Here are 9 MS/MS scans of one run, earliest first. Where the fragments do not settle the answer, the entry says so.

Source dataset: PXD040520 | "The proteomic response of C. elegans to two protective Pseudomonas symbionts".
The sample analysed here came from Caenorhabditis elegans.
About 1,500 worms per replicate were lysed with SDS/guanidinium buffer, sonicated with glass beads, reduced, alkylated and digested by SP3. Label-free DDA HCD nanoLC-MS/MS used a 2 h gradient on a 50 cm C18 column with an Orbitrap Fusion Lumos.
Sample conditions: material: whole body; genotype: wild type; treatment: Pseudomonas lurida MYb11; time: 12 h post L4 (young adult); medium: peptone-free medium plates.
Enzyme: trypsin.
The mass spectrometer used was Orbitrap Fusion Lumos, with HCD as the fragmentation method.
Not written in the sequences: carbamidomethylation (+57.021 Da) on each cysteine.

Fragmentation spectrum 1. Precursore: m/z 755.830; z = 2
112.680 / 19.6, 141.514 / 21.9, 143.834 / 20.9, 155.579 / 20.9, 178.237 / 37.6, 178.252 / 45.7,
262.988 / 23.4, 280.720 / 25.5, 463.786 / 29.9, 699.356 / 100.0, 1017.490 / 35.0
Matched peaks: y7 = 699.356 | y11 = 1017.490
Candidates, best first:
  AQM[+15.9949]M[+15.9949]GGGFPGQQGGR (confidence 60%)
  something unlisted (confidence 40%)

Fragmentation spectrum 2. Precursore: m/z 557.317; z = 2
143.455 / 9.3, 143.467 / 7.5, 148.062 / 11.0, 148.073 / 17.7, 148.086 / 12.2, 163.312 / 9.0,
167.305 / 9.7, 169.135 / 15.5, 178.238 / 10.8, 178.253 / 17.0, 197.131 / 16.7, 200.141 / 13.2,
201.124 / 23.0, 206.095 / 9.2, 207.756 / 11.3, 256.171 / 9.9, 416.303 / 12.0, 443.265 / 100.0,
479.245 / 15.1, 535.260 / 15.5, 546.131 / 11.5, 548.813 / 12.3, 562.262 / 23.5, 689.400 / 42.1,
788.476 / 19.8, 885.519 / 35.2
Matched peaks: y3 +IRK = 416.303 | y6 +GSE = 689.400 | y7 +V = 788.476 | y8 +P = 885.519 | y8²⁺ = 443.265 | a2 = 201.124 | precursor-NH3²⁺ = 548.813 | internal-VP-CO = 169.135 | internal-VP = 197.131
Candidates, best first:
  EVPVGSEIRK (confidence 90%)

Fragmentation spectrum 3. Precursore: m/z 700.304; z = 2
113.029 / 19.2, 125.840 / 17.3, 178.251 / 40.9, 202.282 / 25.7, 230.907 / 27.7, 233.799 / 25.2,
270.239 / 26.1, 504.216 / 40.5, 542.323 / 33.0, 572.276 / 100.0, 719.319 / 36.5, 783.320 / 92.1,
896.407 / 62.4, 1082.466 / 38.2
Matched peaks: y7 = 783.320 | y8 +L = 896.407 | y10 +DA = 1082.466 | b5 = 504.216 | y7-CH4SO = 719.319
Candidates, best first:
  AVM[+15.9949]DALGSAM[+15.9949]CNK (confidence 90%)

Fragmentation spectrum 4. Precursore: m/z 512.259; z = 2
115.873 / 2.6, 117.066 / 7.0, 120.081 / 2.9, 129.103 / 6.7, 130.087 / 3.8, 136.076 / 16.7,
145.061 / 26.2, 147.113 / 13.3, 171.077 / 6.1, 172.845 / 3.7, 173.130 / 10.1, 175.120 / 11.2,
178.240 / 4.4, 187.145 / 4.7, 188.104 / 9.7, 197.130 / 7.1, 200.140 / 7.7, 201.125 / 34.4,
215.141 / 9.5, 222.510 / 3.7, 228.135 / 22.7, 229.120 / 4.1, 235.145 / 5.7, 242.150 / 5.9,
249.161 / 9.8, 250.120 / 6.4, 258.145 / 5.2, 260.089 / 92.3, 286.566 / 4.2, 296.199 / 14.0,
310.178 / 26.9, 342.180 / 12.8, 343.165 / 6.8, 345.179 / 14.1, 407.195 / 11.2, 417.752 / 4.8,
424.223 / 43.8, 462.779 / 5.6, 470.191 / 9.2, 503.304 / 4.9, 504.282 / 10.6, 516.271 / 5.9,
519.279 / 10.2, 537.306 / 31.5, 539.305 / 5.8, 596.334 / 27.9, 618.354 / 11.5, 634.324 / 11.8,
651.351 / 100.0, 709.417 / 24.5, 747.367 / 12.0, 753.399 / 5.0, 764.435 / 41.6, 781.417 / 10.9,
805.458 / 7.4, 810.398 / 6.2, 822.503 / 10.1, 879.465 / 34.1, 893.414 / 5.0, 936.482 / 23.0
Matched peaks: y1 +K = 147.113 | y2 +Y = 310.178 | y3 +N = 424.223 | y4 +I = 537.306 | y5 +N = 651.351 | y6 +I = 764.435 | y7 +D = 879.465 | y8 +G = 936.482 | b2 +SG = 145.061 | b3 +D = 260.089 | y1-H2O = 129.103 | y1-NH3 = 130.087 | y3-NH3 = 407.195 | y5-NH3 = 634.324 | b5-NH3 = 470.191 | a2 = 117.066 | internal-IN-CO = 200.140 | internal-DI-CO = 201.125 | internal-IN = 228.135 | internal-DI = 229.120 | internal-NIN = 342.180 | internal-DIN = 343.165 | Y immonium = 136.076
Candidates, best first:
  SGDININYK (confidence 99%)

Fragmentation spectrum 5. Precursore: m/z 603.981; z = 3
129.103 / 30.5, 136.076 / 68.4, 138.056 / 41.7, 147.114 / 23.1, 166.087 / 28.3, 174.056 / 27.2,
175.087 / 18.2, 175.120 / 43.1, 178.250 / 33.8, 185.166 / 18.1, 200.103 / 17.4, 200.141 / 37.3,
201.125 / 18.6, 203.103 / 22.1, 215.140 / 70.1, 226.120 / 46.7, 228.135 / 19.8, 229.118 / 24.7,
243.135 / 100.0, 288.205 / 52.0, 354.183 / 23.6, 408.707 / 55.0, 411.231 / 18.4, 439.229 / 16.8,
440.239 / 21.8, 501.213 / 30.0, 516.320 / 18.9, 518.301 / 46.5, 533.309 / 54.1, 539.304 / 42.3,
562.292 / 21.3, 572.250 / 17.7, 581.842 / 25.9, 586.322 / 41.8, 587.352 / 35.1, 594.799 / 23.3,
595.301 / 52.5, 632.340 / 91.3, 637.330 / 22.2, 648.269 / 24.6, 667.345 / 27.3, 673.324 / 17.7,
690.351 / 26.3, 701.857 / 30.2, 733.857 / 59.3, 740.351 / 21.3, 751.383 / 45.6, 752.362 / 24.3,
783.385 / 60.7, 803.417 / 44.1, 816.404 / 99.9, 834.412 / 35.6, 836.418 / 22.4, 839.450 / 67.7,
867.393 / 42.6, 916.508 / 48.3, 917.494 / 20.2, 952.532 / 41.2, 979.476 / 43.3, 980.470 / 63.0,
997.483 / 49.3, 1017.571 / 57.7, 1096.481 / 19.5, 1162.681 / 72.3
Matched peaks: y1 +R = 175.120 | y3 +QH = 440.239 | y4 +V = 539.304 | y7 +NSV = 839.450 | y8 +I = 952.532 | y9²⁺ +I = 533.309 | y10 +P = 1162.681 | y10²⁺ = 581.842 | b6 = 648.269 | y7-H2O²⁺ = 411.231 | b5-H2O = 501.213
Candidates, best first:
  AM[+15.9949]TAQEPIINSVVQHR (confidence 90%)

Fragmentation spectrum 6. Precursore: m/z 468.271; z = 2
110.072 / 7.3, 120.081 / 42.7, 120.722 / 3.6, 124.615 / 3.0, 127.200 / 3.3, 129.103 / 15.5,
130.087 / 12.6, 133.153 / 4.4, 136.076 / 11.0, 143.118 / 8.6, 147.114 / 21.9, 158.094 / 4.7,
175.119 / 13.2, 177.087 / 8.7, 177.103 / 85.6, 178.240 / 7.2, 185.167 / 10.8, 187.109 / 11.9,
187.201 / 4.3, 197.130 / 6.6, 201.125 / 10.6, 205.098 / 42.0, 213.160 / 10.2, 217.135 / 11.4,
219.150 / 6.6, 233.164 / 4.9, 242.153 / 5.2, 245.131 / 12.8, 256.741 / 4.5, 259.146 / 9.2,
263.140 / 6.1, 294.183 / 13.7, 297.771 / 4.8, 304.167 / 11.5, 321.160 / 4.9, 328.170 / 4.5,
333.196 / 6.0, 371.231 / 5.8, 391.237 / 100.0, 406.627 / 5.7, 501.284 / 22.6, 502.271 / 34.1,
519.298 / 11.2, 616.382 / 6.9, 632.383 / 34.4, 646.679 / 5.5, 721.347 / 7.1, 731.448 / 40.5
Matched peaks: y1 +K = 147.114 | y2 +F = 294.183 | y3 +P = 391.237 | y4 +Q = 519.298 | y5 +I = 632.383 | y6 +V = 731.448 | b2 +GF = 205.098 | b3 +V = 304.167 | y1-H2O = 129.103 | y1-NH3 = 130.087 | y4-H2O = 501.284 | y4-NH3 = 502.271 | a2 = 177.103 | internal-VI-CO = 185.167 | internal-VI = 213.160 | internal-PF-CO = 217.135 | internal-IQ = 242.153 | internal-PF = 245.131 | F immonium = 120.081
Candidates, best first:
  GFVIQPFK (confidence 99%)

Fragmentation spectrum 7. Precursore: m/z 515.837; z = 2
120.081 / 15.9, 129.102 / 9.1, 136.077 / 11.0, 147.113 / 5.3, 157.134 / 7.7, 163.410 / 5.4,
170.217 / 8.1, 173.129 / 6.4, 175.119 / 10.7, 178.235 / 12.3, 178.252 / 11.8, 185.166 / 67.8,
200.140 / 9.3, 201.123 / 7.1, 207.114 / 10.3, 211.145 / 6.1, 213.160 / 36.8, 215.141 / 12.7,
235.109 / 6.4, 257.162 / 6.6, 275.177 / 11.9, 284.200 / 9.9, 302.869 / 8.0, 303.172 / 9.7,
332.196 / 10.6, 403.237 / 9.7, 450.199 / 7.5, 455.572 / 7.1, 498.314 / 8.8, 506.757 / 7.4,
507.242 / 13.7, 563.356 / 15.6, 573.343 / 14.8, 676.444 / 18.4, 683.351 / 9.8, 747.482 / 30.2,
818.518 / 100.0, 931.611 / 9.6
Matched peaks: y1 +K = 147.113 | y5 = 563.356 | y6 +L = 676.444 | y7 +A = 747.482 | y8 +A = 818.518 | y9 +L = 931.611 | b2 +VL = 213.160 | b3 +A = 284.200 | y1-H2O = 129.102 | a2 = 185.166 | internal-AALF = 403.237 | F immonium = 120.081
Candidates, best first:
  VLAALFAVVK (confidence 99%)

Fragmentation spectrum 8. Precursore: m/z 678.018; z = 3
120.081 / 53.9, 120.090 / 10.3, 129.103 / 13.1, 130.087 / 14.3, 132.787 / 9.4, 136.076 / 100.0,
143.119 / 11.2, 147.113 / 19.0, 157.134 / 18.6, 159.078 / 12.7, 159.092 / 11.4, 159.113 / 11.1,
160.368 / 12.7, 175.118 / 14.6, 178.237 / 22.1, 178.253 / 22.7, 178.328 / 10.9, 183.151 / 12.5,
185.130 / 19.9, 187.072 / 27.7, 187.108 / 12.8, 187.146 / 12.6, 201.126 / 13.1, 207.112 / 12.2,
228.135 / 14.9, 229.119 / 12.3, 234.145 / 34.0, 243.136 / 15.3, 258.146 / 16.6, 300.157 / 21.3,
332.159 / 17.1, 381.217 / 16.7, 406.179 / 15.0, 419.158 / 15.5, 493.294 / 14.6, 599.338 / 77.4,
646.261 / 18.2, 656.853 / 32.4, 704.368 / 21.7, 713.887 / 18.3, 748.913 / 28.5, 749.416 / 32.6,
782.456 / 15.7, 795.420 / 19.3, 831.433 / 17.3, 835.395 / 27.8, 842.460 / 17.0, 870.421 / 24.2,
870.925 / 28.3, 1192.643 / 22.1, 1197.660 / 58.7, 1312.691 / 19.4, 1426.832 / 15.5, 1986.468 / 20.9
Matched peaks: y1 +K = 147.113 | y2 +S = 234.145 | y3 +F = 381.217 | y8²⁺ = 493.294 | y10 +PD = 1197.660 | y10²⁺ = 599.338 | y11 +D = 1312.691 | y11²⁺ = 656.853 | y13²⁺ +AL = 748.913 | b2 +GE = 187.072 | b8 = 835.395 | y1-H2O = 129.103 | y1-NH3 = 130.087 | b4-H2O = 419.158 | a2 = 159.078 | internal-AL-CO = 157.134 | internal-SV-CO = 159.113 | internal-AL = 185.130 | internal-SV = 187.108 | internal-LD-CO = 201.126 | internal-LD = 229.119 | internal-SVA = 258.146 | internal-ALD = 300.157 | F immonium = 120.081 | Y immonium = 136.076 | y13²⁺ 13C = 749.416
Candidates, best first:
  GEYSVALDPDHLQLLFSK (confidence 90%)

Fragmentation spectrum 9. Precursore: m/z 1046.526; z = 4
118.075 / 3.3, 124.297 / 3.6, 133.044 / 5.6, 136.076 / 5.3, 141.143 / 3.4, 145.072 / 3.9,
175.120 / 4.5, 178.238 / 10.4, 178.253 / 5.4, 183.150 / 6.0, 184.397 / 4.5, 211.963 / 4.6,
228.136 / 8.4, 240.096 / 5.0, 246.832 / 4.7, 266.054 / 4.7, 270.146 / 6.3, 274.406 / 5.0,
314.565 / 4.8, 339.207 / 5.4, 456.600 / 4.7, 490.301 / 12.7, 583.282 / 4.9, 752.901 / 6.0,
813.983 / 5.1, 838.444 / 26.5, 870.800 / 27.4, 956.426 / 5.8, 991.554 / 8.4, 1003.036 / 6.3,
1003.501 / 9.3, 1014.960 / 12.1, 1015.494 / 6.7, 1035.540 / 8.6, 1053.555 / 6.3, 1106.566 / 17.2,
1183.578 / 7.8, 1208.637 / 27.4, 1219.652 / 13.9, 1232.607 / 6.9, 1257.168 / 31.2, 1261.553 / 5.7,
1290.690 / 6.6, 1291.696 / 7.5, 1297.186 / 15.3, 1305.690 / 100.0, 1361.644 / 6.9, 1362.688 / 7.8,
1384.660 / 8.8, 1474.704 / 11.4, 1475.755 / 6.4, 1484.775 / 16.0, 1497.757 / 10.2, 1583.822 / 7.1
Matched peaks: y1 +R = 175.120 | y4 +TIT = 490.301 | y9 = 1035.540 | y10 +A = 1106.566 | y11 +L = 1219.652 | y12 +A = 1290.690 | y14 +GH = 1484.775 | y15 +V = 1583.822 | y19²⁺ = 1003.036 | y20²⁺ +T = 1053.555 | y23²⁺ +PNV = 1208.637 | y24²⁺ +P = 1257.168 | y24³⁺ = 838.444 | y25²⁺ +P = 1305.690 | y25³⁺ = 870.800 | b2 +LN = 228.136 | b6 = 583.282 | y25-NH3²⁺ = 1297.186 | C(cam) immonium = 133.044 | y12 13C = 1291.696
Candidates, best first:
  LNPGSNPADSFTVCIPPPNVTGNLHVGHALATTVEDTITR (confidence 90%)